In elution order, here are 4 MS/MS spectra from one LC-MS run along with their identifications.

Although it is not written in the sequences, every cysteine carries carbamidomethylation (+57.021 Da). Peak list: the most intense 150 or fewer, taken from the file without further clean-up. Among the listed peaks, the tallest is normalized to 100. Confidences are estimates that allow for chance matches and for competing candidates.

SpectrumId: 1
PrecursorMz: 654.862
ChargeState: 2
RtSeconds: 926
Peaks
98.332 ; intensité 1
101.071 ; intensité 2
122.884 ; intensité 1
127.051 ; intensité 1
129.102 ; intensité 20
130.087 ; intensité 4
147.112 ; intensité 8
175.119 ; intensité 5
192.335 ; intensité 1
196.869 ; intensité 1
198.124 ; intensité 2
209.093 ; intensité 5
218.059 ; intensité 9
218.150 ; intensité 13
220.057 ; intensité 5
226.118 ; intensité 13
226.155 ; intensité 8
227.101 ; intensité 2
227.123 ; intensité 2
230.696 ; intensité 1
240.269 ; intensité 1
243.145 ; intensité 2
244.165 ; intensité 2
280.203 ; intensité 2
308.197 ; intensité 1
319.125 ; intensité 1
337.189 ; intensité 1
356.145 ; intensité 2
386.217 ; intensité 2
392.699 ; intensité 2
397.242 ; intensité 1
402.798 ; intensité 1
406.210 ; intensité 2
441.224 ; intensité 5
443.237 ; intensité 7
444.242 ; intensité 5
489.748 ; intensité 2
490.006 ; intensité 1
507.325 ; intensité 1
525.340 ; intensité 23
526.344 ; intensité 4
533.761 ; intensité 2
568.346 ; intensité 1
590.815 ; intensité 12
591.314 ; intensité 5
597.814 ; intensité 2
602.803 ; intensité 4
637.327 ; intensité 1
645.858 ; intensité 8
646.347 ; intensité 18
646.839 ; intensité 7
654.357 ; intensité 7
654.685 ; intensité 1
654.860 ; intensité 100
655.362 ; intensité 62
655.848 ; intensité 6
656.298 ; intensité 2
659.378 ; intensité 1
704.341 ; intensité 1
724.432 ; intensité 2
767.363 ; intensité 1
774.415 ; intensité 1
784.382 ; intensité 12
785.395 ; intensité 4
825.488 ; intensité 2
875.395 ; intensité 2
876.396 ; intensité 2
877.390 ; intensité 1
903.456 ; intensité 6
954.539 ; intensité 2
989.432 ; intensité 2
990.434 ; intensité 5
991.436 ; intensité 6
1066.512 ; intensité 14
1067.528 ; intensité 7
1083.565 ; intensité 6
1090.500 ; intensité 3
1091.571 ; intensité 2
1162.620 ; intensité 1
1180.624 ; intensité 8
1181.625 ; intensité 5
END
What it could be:
* KPEETAQPPIAK	0.99
Modified residues: none
Formula: C58H97N15O19
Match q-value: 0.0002
Fragment assignments:
ion	m/z
immonium Q	101.071
y1-H2O	129.102
y1-NH3	130.087
y1	147.112
QP-CO internal	198.124
PE-H2O internal	209.093
y2	218.150
QP internal	226.118
b2	226.155
PE internal	227.101
QP internal iso1	227.123
PPI internal	308.197
b3-H2O	337.189
PEE internal	356.145
b7++	392.699
b8++	441.224
b9++	489.748
y5	525.340
y5 iso1	526.344
y11++	590.815
y11++ iso1	591.314
prec-H2O++	645.858
prec-NH3++	646.347
prec++	654.860
prec++ iso1	655.362
y7	724.432
b7-NH3	767.363
b7	784.382
y8	825.488
y9	954.539
y10	1083.565
b10	1091.571
b11	1162.620
y11	1180.624
y11 iso1	1181.625

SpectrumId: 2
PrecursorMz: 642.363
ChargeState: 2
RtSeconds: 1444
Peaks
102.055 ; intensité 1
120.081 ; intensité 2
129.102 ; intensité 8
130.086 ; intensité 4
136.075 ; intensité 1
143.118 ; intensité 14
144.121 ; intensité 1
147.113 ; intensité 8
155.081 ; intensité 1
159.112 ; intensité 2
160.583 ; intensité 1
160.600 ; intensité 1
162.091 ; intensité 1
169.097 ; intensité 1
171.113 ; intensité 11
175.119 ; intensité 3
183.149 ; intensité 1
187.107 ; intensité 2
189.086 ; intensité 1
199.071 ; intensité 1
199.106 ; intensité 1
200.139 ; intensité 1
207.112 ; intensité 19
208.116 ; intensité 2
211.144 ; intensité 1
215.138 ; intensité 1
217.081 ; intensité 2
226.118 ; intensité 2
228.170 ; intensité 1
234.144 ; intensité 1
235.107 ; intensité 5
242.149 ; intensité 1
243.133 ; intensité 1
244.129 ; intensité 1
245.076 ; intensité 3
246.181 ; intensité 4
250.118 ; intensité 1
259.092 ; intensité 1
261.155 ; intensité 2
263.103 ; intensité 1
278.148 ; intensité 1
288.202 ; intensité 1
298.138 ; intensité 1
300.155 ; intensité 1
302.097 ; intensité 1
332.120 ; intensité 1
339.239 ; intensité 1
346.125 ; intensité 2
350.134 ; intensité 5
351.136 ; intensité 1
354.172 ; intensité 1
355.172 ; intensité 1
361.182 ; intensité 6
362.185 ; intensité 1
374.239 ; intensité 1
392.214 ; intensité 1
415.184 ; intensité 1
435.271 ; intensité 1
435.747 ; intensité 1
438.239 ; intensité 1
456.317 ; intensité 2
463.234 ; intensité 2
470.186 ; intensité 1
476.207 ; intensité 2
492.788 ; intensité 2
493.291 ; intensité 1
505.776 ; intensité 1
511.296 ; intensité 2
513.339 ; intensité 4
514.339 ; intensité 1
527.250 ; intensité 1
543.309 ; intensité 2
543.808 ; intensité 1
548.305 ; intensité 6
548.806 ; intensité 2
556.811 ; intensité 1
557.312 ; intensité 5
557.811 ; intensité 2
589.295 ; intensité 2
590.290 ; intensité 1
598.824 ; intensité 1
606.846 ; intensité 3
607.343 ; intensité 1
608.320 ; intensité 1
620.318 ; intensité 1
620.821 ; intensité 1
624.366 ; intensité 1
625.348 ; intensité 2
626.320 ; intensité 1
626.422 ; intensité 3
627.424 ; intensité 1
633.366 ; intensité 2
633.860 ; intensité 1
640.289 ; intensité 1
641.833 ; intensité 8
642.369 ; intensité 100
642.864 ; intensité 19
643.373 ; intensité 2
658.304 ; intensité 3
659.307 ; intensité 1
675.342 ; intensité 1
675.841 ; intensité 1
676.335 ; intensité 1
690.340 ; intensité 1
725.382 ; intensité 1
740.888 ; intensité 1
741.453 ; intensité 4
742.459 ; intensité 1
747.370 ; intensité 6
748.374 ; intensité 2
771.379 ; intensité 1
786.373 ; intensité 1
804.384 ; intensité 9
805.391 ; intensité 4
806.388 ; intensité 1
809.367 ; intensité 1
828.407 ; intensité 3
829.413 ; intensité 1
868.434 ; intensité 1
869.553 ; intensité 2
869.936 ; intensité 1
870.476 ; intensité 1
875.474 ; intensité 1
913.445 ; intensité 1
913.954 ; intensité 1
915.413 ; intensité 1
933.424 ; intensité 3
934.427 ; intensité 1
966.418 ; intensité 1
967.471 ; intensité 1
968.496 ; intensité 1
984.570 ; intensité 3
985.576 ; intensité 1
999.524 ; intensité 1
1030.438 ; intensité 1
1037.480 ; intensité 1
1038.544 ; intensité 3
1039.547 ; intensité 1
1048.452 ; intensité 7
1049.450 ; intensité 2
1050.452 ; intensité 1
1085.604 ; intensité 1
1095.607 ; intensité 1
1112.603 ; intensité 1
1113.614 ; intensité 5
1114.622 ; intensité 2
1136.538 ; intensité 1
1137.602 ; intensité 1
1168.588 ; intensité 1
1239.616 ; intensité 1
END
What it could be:
* AVEDKDIGPLVK	0.99
Modified residues: none
Formula: C57H98N14O19
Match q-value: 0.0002
Fragment assignments:
ion	m/z
immonium E	102.055
y1-H2O	129.102
y1-NH3	130.086
a2	143.118
a2 iso1	144.121
y1	147.113
b2	171.113
y2-H2O	228.170
y2	246.181
b3	300.155
b4	415.184
y8++	435.271
y4	456.317
b9++	463.234
y9++	492.788
y9++ iso1	493.291
y5	513.339
y5 iso1	514.339
y10-H2O++	548.305
y10-H2O++ iso1	548.806
y10++	557.312
y10++ iso1	557.811
y11++	606.846
y11++ iso1	607.343
y6	626.422
y6 iso1	627.424
b6-H2O	640.289
b6	658.304
b6 iso1	659.307
y7	741.453
y7 iso1	742.459
b8	828.407
b8 iso1	829.413
y9	984.570
y9 iso1	985.576
b10	1038.544
b10 iso1	1039.547
y10-H2O	1095.607
y10	1113.614
y10 iso1	1114.622
Further peaks fit a co-eluting peptide: SFDEGGTIDGER/2 at m/z 641.78, with y1 175.119, b2 235.107, b3 350.134, y3 361.182, y4 476.207, y5 589.295, y6 690.340, y8 804.384, y9 933.424, y10 1048.452

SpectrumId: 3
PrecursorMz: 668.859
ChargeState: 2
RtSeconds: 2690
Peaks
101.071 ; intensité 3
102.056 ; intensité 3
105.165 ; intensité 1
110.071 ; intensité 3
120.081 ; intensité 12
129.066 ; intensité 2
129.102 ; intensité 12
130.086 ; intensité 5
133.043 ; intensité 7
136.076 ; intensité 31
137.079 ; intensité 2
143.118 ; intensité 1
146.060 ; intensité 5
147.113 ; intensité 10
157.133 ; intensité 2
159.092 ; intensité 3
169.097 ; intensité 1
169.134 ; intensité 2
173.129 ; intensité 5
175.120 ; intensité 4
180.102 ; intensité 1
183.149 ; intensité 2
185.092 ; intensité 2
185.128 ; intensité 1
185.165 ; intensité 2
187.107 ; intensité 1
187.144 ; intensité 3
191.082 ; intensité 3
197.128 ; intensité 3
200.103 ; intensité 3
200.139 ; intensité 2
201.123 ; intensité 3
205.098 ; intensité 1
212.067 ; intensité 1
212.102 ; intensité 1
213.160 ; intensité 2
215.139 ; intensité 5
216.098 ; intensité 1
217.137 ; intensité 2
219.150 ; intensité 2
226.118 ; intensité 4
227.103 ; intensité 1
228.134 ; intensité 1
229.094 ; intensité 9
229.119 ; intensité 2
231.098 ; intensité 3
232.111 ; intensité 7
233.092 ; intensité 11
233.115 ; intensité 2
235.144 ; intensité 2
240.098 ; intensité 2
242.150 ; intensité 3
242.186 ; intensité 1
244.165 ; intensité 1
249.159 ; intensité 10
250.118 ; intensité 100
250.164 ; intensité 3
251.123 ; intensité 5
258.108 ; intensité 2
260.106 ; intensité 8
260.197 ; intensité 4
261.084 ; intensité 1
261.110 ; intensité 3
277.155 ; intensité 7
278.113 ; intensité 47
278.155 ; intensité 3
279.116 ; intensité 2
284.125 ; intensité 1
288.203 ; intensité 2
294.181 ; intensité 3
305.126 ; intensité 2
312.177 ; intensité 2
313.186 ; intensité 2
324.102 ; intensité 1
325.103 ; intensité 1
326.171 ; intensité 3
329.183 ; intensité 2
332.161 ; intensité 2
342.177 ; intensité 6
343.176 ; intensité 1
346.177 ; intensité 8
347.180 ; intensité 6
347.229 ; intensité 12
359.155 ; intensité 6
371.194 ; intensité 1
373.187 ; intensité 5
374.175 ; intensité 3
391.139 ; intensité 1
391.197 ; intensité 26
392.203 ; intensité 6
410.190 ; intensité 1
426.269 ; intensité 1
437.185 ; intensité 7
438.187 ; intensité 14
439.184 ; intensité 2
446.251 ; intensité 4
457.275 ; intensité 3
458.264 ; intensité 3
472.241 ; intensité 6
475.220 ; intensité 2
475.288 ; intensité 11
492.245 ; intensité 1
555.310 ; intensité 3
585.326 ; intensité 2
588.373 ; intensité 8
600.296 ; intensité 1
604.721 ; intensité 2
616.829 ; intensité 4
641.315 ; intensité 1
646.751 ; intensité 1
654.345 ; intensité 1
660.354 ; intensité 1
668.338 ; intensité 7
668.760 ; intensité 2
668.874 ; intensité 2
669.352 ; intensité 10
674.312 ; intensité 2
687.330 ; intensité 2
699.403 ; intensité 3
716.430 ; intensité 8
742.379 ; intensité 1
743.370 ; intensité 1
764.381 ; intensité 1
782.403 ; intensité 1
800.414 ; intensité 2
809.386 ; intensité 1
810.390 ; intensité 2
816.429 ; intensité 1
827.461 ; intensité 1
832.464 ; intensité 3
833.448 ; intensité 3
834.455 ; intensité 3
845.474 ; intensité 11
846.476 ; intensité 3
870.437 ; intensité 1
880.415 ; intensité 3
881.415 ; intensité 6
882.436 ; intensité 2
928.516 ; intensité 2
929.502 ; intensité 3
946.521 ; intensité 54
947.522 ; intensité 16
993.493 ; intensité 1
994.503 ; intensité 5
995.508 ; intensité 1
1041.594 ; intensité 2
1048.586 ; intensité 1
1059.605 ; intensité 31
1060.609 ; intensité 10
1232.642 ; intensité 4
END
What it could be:
* NYITEQIQSLK	0.99
Modified residues: none
Formula: C59H97N15O20
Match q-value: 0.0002
Fragment assignments:
ion	m/z
immonium Q	101.071
immonium E	102.056
y1-H2O	129.102
y1-NH3	130.086
immonium Y	136.076
immonium Y iso1	137.079
y1	147.113
SL-CO internal	173.129
IT-CO internal	187.144
IT-H2O internal	197.128
SL internal	201.123
IT internal	215.139
QS internal	216.098
TE internal	231.098
EQ-H2O internal	240.098
QI internal	242.150
y2-H2O	242.186
YI-CO internal	249.159
a2	250.118
YI-CO internal iso1	250.164
a2 iso1	251.123
EQ internal	258.108
b2-H2O	260.106
y2	260.197
b2-NH3	261.084
b2-H2O iso1	261.110
YI internal	277.155
b2	278.113
b2 iso1	279.116
IQS internal	329.183
y3	347.229
TEQ internal	359.155
EQI internal	371.194
b3-H2O	373.187
b3-NH3	374.175
b3	391.197
b3 iso1	392.203
y4-H2O	457.275
y4-NH3	458.264
ITEQ internal	472.241
b4-NH3	475.220
y4	475.288
b4	492.245
y5	588.373
y6-NH3	699.403
y6	716.430
y7-H2O	827.461
y7	845.474
y7 iso1	846.476
y8-H2O	928.516
y8-NH3	929.502
y8	946.521
y8 iso1	947.522
y9-H2O	1041.594
y9	1059.605
y9 iso1	1060.609

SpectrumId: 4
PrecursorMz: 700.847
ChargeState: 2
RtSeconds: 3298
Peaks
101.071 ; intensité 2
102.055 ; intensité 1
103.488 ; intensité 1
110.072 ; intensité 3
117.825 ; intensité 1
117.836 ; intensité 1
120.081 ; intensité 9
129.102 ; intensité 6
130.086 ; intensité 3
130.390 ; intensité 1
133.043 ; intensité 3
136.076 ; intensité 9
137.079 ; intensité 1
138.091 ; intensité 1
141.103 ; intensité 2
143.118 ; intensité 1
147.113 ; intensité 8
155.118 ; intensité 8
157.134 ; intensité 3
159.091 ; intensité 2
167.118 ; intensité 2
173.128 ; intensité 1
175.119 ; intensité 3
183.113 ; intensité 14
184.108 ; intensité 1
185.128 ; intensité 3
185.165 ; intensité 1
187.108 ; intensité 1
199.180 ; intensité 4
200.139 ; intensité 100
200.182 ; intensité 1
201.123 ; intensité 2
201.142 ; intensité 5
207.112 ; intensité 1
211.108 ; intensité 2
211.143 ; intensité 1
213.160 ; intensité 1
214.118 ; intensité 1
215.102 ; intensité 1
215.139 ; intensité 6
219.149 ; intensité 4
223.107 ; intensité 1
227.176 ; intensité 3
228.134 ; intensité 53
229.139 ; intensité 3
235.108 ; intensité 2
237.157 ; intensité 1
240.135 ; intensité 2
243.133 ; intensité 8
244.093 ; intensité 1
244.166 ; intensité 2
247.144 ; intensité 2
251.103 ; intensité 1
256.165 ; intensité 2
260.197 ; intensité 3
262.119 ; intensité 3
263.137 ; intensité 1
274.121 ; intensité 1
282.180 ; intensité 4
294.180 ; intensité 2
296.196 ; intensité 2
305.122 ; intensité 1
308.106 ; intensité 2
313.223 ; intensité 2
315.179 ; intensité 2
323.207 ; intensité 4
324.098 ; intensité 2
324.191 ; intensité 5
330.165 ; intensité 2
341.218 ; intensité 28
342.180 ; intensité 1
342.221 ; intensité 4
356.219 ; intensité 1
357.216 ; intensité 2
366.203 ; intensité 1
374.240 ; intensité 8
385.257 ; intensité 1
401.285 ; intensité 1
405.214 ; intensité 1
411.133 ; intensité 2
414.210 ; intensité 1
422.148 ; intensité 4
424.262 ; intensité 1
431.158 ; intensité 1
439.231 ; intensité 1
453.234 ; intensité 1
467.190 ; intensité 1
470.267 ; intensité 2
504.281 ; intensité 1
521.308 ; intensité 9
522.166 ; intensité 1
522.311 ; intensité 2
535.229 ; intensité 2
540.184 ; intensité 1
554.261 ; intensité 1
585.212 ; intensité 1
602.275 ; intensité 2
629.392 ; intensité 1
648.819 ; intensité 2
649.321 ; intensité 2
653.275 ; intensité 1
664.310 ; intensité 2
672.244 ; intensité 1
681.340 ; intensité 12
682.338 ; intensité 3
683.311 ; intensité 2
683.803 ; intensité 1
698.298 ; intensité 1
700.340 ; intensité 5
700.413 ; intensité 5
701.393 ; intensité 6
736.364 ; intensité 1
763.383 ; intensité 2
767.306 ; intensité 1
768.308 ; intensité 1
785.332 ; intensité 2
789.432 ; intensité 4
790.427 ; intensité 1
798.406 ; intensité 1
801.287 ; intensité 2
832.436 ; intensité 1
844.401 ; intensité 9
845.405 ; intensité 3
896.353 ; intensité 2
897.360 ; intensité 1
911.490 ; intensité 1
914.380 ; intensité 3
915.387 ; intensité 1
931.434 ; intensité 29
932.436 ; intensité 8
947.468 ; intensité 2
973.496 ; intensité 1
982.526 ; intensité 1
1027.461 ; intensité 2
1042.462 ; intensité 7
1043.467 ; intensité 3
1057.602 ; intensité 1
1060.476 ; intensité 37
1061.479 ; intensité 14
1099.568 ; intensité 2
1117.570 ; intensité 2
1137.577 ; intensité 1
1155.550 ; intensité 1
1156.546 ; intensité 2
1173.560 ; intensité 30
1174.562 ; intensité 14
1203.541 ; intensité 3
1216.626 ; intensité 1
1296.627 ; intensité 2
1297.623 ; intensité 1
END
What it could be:
* NLLESYCFNIK	0.99
Modified residues: only the fixed ones
Formula: C63H97N15O19S
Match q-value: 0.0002
Fragment assignments:
ion	m/z
immonium E	102.055
immonium F	120.081
y1-H2O	129.102
y1-NH3	130.086
immonium C(cam)	133.043
immonium Y	136.076
immonium Y iso1	137.079
y1	147.113
LL-CO internal	199.180
a2	200.139
LL-CO internal iso1	200.182
a2 iso1	201.142
b2-NH3	211.108
LE-CO internal	215.139
SY-CO internal	223.107
LL internal	227.176
b2	228.134
b2 iso1	229.139
LE internal	243.133
SY internal	251.103
y2	260.197
FN internal	262.119
CF internal	308.106
a3	313.223
b3-H2O	323.207
b3-NH3	324.191
LES internal	330.165
b3	341.218
b3 iso1	342.221
LLE internal	356.219
y3-NH3	357.216
y3	374.240
SYC internal	411.133
CFN internal	422.148
b4-NH3	453.234
y4-NH3	504.281
y4	521.308
y4 iso1	522.311
YCFN internal	585.212
y5-NH3	664.310
y5	681.340
y5 iso1	682.338
y6	844.401
y6 iso1	845.405
y7	931.434
y7 iso1	932.436
b8	1027.461
y8-H2O	1042.462
y8-H2O iso1	1043.467
y8	1060.476
y8 iso1	1061.479
y9-H2O	1155.550
y9-H2O iso1	1156.546
y9	1173.560
y9 iso1	1174.562

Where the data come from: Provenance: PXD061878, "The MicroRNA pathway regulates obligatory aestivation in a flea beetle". Taxon: Psylliodes chrysocephalus. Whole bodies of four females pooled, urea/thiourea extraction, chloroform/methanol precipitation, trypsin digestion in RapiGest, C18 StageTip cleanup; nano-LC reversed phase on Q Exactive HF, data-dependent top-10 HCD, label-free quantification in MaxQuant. The peptides result from digestion with trypsin. Frag. method: HCD.